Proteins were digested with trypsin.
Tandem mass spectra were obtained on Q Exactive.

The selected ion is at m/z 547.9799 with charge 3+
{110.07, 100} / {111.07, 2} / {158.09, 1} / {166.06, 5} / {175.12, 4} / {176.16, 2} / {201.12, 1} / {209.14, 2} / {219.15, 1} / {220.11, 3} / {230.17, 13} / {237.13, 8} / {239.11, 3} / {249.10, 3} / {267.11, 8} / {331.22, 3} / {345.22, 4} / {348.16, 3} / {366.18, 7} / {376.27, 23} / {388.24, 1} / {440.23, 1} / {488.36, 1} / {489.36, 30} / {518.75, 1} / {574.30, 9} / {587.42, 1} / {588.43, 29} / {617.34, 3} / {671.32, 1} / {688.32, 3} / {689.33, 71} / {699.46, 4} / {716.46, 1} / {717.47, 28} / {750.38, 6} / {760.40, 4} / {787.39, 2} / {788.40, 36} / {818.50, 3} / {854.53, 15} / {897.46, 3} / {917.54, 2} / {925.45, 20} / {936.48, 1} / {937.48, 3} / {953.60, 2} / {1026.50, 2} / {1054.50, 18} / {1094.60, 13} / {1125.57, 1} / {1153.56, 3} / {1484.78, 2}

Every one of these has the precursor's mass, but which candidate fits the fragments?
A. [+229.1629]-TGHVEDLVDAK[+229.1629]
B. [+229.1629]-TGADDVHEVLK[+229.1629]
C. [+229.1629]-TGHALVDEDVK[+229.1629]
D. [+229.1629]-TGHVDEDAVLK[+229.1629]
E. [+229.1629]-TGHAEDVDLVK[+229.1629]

B; [+229.1629]-TGADDVHEVLK[+229.1629].

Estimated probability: 99%
Assigned peaks:
imm(H) 110.07
imm(H) 13C 111.07
internal VH-CO 209.14
cleaved tag 230.17
internal VH 237.13
internal HE-CO 239.11
internal HE-H2O 249.10
internal HE 267.11
b1 331.22
internal VHE-H2O 348.16
internal VHE 366.18
y1 376.27
b2 388.24
y2 489.36
b8-H2O++ 518.75
b4 574.30
y3 588.43
b5-H2O 671.32
b5 689.33
y4-H2O 699.46
y4 717.47
a6 760.40
b6 788.40
y5 854.53
a7 897.46
b7 925.45
y6 953.60
a8 1026.50
b8 1054.50
a9 1125.57
b9 1153.56